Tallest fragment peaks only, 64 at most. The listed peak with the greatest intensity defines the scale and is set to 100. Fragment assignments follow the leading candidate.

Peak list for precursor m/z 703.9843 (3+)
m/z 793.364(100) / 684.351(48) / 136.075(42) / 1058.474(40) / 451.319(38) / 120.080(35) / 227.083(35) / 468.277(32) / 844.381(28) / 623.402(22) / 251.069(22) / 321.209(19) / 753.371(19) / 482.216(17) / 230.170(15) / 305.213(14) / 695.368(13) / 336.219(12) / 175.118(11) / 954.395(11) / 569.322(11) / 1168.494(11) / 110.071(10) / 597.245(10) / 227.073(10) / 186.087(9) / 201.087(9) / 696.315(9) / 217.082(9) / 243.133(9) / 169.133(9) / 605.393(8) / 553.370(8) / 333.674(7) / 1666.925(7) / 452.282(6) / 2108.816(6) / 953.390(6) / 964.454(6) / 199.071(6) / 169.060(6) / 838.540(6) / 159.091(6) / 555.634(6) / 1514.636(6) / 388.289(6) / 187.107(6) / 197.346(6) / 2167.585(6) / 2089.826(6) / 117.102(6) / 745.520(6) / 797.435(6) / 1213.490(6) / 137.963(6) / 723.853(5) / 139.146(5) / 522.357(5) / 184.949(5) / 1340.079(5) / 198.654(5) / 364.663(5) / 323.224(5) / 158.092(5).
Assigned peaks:
120.08: Imm-F
136.08: Imm-Y
158.09: y1-NH3
175.12: y1
199.07: internal-TD-H2O
217.08: internal-TD
305.21: tag ion
468.28: b1
482.22: y3
569.32: b2
597.25: y4
684.35: b3
696.32: y5
793.36: y6
844.38: b4
953.39: y7
1058.47: b6
Rank 1: (+304.21)-YTDC(+57.02)VDVC(+57.02)PVDC(+57.02)FR, very high, 99%
Modifications: a TMTpro tag on the N-terminus, carbamidomethylation on C4, carbamidomethylation on C8 and carbamidomethylation on C12; Formula: C83[13C]7H137N21[15N]2O29S3; Calculated monoisotopic mass: 2108.9290 Da; Precursor mass error: +1.0 ppm; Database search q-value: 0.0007; Neutral mass: 2108.931 Da

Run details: enzyme=trypsin. Acquisition instrument: Orbitrap Exploris 480. The software merged each recognised isotope cluster into one peak at charge 1.